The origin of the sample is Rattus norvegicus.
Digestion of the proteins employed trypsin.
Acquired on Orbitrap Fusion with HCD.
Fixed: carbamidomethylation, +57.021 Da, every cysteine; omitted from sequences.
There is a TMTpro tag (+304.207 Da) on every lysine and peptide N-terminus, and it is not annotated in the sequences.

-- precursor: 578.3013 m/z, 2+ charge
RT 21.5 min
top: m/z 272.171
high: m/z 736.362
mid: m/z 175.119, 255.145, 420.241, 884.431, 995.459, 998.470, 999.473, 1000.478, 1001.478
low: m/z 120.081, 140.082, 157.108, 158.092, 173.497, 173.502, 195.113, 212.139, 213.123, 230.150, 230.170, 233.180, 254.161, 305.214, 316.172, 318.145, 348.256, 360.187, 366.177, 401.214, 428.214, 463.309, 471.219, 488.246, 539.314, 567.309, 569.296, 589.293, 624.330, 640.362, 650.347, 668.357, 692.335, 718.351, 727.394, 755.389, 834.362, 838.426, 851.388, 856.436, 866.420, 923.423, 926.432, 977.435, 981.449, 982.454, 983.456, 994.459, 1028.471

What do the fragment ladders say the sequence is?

Precursor m/z 578.3013, charge 2+, neutral mass 1154.588 Da.

The y series goes from the C-terminus, and its starting value is water plus a proton (19.018):
y1 175.119: +156.101 = R
y2 272.171: +97.052 = P
y3 401.214: +129.043 = E
y4 488.246: +87.032 = S
y5 589.293: +101.047 = T
y6 736.362: +147.069 = F
MH+ exceeds the last y ion by 419.23, corresponding to D with the terminal +304.21

The b series is read from the N-terminus and starts from a proton (1.007):
b1 420.241: +419.234 = D with the terminal +304.21
b2 567.309: +147.068 = F
b3 668.357: +101.048 = T
b4 755.389: +87.032 = S
b5 884.431: +129.042 = E
The whole peptide (MH+ - H2O) lies 253.15 above the last b ion, matching a gap that could be P + R

So the match is DFTSEPR, and its mass works out to 1154.589 Da.

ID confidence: 0.99
Assignments: 120.081 imm. F; 157.108 y1-H2O; 158.092 y1-NH3; 175.119 y1; 254.161 y2-H2O; 255.145 y2-NH3; 272.171 y2; 305.214 whole tag; 401.214 y3; 420.241 b1; 471.219 y4-NH3; 488.246 y4; 539.314 a2; 567.309 b2; 569.296 precursor-H2O 2+; 589.293 y5; 640.362 a3; 650.347 b3-H2O; 668.357 b3; 718.351 y6-H2O; 727.394 a4; 736.362 y6; 755.389 b4; 856.436 a5; 866.420 b5-H2O; 884.431 b5